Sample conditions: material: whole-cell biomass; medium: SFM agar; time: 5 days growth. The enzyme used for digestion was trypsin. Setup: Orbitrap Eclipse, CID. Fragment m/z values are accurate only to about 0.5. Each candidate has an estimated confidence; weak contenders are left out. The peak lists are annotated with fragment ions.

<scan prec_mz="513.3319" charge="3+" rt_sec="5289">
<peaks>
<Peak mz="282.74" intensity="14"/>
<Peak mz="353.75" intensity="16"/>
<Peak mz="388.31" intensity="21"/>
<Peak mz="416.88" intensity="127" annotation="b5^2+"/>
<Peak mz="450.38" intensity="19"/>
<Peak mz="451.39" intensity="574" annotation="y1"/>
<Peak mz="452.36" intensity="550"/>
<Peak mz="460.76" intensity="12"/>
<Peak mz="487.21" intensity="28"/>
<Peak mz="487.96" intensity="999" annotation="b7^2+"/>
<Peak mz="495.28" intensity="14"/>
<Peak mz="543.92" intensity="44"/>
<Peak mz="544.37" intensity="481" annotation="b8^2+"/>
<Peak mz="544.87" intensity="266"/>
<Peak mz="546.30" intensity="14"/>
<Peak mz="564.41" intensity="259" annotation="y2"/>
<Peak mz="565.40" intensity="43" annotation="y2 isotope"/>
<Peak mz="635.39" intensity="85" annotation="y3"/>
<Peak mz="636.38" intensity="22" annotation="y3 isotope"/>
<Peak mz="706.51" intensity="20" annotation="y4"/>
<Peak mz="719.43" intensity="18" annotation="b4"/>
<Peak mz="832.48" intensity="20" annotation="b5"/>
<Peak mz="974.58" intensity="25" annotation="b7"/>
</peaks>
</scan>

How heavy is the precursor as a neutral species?
Computed: 1536.974 Da. Method: (m/z − 1.00728) × 3.

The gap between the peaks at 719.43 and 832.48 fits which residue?
The gap amounts to 113.05; the matching residue is leucine or isoleucine (L/I) at residue mass 113.08.

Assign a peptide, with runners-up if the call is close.
[TMTpro]-ATELLAAIK[TMTpro] 0.99